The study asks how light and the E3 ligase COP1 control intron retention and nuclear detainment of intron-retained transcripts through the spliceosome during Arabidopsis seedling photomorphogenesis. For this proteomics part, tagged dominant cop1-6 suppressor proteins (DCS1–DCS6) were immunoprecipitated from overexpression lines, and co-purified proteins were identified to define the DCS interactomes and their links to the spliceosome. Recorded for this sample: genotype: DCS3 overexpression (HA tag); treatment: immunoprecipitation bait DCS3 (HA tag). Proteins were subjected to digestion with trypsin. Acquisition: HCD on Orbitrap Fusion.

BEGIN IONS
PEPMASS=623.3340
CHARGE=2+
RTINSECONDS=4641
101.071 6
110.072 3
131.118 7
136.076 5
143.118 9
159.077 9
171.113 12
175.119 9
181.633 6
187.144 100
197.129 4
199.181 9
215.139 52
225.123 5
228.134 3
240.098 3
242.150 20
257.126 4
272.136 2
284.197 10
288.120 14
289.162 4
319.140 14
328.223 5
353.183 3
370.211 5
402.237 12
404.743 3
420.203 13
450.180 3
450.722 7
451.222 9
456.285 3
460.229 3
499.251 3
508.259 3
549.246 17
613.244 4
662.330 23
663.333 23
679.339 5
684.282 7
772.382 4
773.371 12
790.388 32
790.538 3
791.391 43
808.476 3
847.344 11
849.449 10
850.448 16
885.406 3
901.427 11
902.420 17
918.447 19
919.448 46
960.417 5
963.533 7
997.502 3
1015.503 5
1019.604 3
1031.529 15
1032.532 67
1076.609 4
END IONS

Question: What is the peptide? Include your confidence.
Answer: TILQQLEMNR
How sure: very high

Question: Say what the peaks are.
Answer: y1 at 175.12 | y2 at 289.16 | y3 at 420.20 | y4 at 549.25 | y5 at 662.33 | y6 at 790.39 | y7 at 918.45 | y8 at 1031.53 | b2 at 215.14 | b3 at 328.22 | b4 at 456.29 | y2-NH3 at 272.14 | y6-H2O at 772.38 | y7-NH3 at 901.43 | y7-H2O(2+) at 450.72 | b2-H2O at 197.13 | a2 at 187.14 | int. LQ at 242.15 | int. QQ at 257.13 | int. LQQ at 370.21 | int. QQLE at 499.25 | Q immonium at 101.07

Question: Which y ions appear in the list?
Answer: y1, y2, y3, y4, y5, y6, y7 and y8.